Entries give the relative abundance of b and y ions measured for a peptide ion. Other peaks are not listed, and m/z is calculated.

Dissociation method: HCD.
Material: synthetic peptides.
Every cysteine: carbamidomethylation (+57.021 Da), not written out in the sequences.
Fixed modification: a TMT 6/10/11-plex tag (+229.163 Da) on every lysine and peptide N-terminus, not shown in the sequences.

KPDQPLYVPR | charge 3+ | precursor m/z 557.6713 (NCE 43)
(175.119, 30) = y1 / (272.172, 24) = y2 / (294.218, 16) = b1^2 / (342.744, 1) = b2^2 / (371.240, 6) = y3 / (400.258, 100) = b3^2
(464.287, 39) = b4^2 / (512.813, 15) = b5^2 / (534.303, 9) = y4 / (569.355, 19) = b6^2 / (587.428, 7) = b1 / (647.388, 5) = y5
(650.887, 4) = b7^2 / (744.440, 12) = y6 / (799.508, 3) = b3 / (872.499, 14) = y7 / (927.566, 2) = b4 / (987.526, 1) = y8
(1084.579, 9) = y9

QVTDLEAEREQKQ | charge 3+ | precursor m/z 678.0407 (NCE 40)
(147.076, 7) = y1 / (358.229, 76) = b1 / (457.297, 29) = b2 / (459.272, 17) = y5^2 / (504.334, 25) = y2 / (523.793, 2) = y6^2
(558.345, 13) = b3 / (559.312, 25) = y7^2 / (623.833, 4) = y8^2 / (632.393, 17) = y3 / (636.343, 5) = b9^2 / (673.372, 100) = b4
(680.375, 49) = y9^2 / (700.865, 1) = b10^2 / (737.889, 3) = y10^2 / (761.435, 17) = y4 / (786.456, 25) = b5 / (788.412, 6) = y11^2
(837.947, 10) = y12^2 / (915.498, 26) = b6 / (986.536, 8) = b7 / (1115.578, 5) = b8 / (1117.616, 4) = y7 / (1246.659, 2) = y8
(1359.743, 3) = y9 / (1474.770, 2) = y10 / (1575.818, 3) = y11 / (1674.886, 3) = y12

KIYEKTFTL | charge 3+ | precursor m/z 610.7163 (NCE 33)
(132.102, 2) = y1 / (233.150, 11) = y2 / (294.218, 22) = b1^2 / (350.760, 23) = b2^2 / (432.291, 18) = b3^2 / (496.813, 19) = b4^2
(675.442, 9) = b5^2 / (700.512, 2) = b2 / (725.965, 10) = b6^2 / (799.500, 11) = b7^2 / (838.524, 100) = y5 / (850.023, 2) = b8^2
(967.566, 9) = y6 / (1130.630, 9) = y7 / (1243.714, 5) = y8

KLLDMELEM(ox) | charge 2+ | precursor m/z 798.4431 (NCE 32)
(166.053, 18) = y1 / (295.096, 7) = y2 / (408.180, 5) = y3 / (464.815, 56) = b4^2 / (530.335, 13) = b5^2 / (587.428, 7) = b1
(594.857, 100) = b6^2 / (651.399, 67) = b7^2 / (668.263, 1) = y5 / (700.512, 5) = b2 / (715.920, 95) = b8^2 / (813.596, 5) = b3
(928.623, 15) = b4 / (1059.664, 5) = b5 / (1188.706, 20) = b6 / (1301.790, 10) = b7 / (1430.833, 7) = b8

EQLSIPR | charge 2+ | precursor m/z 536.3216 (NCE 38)
(175.119, 42) = y1 / (272.172, 48) = y2 / (359.213, 32) = b1 / (385.256, 7) = y3 / (472.288, 13) = y4 / (487.271, 37) = b2
(585.372, 12) = y5 / (600.355, 30) = b3 / (687.387, 100) = b4 / (713.430, 33) = y6 / (800.472, 47) = b5

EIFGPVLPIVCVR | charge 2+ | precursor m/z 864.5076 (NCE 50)
(175.119, 25) = y1 / (274.187, 6) = y2 / (359.213, 100) = b1 / (434.218, 4) = y3 / (472.297, 30) = b2 / (533.286, 3) = y4
(619.365, 16) = b3 / (676.387, 42) = b4 / (743.423, 6) = y6 / (773.440, 5) = b5 / (856.507, 1) = y7 / (872.508, 11) = b6
(985.592, 2) = b7 / (1109.650, 1) = y10

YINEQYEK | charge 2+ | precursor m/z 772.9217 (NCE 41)
(376.276, 49) = y1 / (393.234, 100) = b1 / (505.318, 26) = y2 / (506.318, 37) = b2 / (620.361, 29) = b3 / (668.382, 28) = y3
(749.403, 32) = b4 / (796.440, 14) = y4 / (877.462, 27) = b5 / (925.483, 10) = y5 / (1039.526, 16) = y6 / (1040.525, 13) = b6
(1152.610, 10) = y7 / (1169.568, 6) = b7

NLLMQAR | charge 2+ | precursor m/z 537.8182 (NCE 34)
(175.119, 84) = y1 / (246.156, 7) = y2 / (344.213, 46) = b1 / (374.215, 8) = y3 / (457.297, 61) = b2 / (505.255, 13) = y4
(570.381, 100) = b3 / (618.339, 23) = y5 / (701.422, 56) = b4 / (731.423, 22) = y6 / (829.480, 43) = b5 / (900.517, 23) = b6

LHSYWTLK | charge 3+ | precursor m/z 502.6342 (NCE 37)
(240.660, 38) = b2^2 / (284.176, 40) = b3^2 / (343.254, 37) = b1 / (365.708, 10) = b4^2 / (376.276, 92) = y1 / (458.748, 5) = b5^2
(480.313, 48) = b2 / (489.360, 85) = y2 / (509.271, 7) = b6^2 / (567.345, 57) = b3 / (590.407, 100) = y3 / (730.409, 34) = b4
(776.487, 32) = y4 / (939.550, 3) = y5

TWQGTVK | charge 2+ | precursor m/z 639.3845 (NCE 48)
(331.218, 100) = b1 / (376.276, 74) = y1 / (475.344, 23) = y2 / (517.297, 22) = b2 / (576.392, 9) = y3 / (633.413, 23) = y4
(645.356, 21) = b3 / (702.377, 14) = b4 / (761.472, 8) = y5 / (803.425, 9) = b5

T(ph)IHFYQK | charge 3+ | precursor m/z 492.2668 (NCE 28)
(252.671, 3) = y2^2 / (331.167, 100) = b3^2 / (334.202, 9) = y3^2 / (376.276, 43) = y1 / (404.701, 47) = b4^2 / (407.737, 12) = y4^2
(411.184, 14) = b1 / (476.266, 11) = y5^2 / (486.233, 21) = b5^2 / (504.334, 84) = y2 / (524.268, 5) = b2 / (532.808, 13) = y6^2
(550.262, 9) = b6^2 / (661.327, 30) = b3 / (667.398, 72) = y3 / (808.396, 3) = b4 / (814.466, 29) = y4

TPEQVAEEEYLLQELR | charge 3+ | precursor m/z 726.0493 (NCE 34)
(175.119, 27) = y1 / (288.203, 29) = y2 / (331.218, 14) = b1 / (417.246, 22) = y3 / (545.304, 45) = y4 / (557.313, 32) = b3
(658.388, 69) = y5 / (685.372, 100) = b4 / (771.472, 42) = y6 / (784.440, 56) = b5 / (855.477, 36) = b6 / (934.536, 42) = y7
(984.520, 24) = b7 / (1063.578, 21) = y8 / (1113.562, 7) = b8 / (1192.621, 20) = y9 / (1242.605, 21) = b9 / (1321.663, 13) = y10
(1392.701, 11) = y11 / (1405.668, 4) = b10